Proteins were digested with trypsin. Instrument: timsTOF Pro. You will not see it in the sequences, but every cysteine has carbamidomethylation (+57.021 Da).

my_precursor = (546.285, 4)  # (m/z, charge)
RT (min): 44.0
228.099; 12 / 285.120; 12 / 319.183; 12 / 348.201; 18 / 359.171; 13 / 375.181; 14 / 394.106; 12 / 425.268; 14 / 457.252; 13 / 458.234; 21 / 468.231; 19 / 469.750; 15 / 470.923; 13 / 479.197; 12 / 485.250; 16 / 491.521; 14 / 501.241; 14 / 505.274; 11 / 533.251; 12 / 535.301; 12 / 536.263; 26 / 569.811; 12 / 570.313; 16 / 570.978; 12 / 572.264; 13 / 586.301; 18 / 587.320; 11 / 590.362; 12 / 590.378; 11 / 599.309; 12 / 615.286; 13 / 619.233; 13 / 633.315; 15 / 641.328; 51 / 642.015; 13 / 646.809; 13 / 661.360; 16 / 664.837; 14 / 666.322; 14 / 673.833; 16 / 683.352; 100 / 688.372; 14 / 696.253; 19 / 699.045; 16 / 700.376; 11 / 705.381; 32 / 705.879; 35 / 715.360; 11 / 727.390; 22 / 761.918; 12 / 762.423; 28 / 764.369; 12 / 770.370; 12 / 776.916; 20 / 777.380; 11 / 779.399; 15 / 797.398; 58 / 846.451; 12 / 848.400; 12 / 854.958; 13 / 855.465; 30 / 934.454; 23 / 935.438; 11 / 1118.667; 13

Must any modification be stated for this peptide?
No, none to report.

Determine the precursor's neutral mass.
2181.111 Da. Working: subtract the proton mass 1.00728 from the m/z, then multiply by 4.

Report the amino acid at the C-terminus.
R (arginine).

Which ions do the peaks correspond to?
485.250: y3, 586.301: y4, 683.352: y5, 797.398: y6, 934.454: y7, 536.263: y8^2, 641.328: y10^2, 705.381: y11^2, 761.918: y12^2, 854.958: y13^2, 570.313: y13^3, 699.045: y17^3, 468.231: y3-17, 666.322: y5-17, 779.399: y6-18, 846.451: y13-17^2, 599.309: int. PIHHN, 705.879: y11^2+i

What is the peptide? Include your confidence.
SDGTLWIKPIHHNPTFYR (confidence 0.99)

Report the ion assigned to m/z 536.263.
It is y8^2 at m/z 536.263: the last 8 residues (HHNPTFYR), charge 2+.

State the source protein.
Aprataxin and PNK-like factor (EDS130_LOCUS21625, A0A814RCA5, Adineta ricciae), residues 49 to 66.

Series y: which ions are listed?
y3, y4, y5, y6, y7, y8, y10, y11, y12, y13 and y17.

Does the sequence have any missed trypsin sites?
Missed sites: 0.